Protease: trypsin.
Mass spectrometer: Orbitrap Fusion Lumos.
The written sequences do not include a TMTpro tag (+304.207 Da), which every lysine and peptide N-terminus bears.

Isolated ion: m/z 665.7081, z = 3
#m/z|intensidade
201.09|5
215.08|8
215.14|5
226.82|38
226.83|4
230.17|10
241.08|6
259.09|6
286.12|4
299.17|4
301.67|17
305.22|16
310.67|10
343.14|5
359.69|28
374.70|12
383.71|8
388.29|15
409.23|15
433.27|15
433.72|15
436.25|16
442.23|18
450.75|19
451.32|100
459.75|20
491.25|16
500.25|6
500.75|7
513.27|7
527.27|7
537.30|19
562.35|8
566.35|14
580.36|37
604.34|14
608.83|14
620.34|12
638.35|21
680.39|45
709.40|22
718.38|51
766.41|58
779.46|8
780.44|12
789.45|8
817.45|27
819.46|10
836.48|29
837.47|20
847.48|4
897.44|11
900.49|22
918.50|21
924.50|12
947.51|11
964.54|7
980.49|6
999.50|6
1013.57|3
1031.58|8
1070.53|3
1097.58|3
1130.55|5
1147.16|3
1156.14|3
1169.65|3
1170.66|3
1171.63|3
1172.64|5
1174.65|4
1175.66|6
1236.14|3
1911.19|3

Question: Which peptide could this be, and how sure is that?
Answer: QGNNVTLQGVNDK
Confidence: secure
Runners-up: none

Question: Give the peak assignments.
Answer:
299.17 → int(LQG)
305.22 → whole tag
433.27 → b1
451.32 → y1
566.35 → y2
604.34 → b3
680.39 → y3
718.38 → b4
779.46 → y4
789.45 → a5
817.45 → b5
819.46 → y5-NH3
836.48 → y5
900.49 → b6-H2O
918.50 → b6
947.51 → y6-NH3
964.54 → y6
1013.57 → b7-H2O
1031.58 → b7
Likely co-fragmented peptide: MTTQMTASGAEEK/3 at m/z 665.01, with b2 537.30, y2 580.36, b3 638.35, y3 709.40, b4 766.41, y4 780.44, b5 897.44, y6 924.50